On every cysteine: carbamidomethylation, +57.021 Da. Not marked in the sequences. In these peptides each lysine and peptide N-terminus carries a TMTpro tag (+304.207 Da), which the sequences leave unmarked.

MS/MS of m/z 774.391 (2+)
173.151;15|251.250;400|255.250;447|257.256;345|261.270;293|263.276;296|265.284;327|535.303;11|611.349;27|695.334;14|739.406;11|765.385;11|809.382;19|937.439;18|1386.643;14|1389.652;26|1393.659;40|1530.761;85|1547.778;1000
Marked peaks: 1547.778 is parent, 611.349 is y(2), 809.382 is b(4), 937.439 is b(5), 695.334 is b(3), 739.406 is y(3), 765.385 is parent-18^2, 535.303 is b(2)
Candidate peptides:
1. TECNQCK [good]
Calculated monoisotopic mass: 1546.7729 Da; Backbone bonds with an ion: 4 of 6; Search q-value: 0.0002

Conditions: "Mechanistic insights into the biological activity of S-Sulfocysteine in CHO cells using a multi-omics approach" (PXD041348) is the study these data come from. The biological source of the sample is Cricetulus griseus. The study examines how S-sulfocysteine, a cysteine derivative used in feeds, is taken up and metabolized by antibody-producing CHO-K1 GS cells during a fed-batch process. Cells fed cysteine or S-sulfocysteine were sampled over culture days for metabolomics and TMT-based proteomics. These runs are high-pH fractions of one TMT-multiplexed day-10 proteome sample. Recorded for this sample: run type: fraction series; strain: CHO-K1 GS; material: cells; extract: tryptic peptides, high pH reversed-phase fraction; fraction: fraction 2. Protein digestion was performed with trypsin. Instrument used: timsTOF Pro.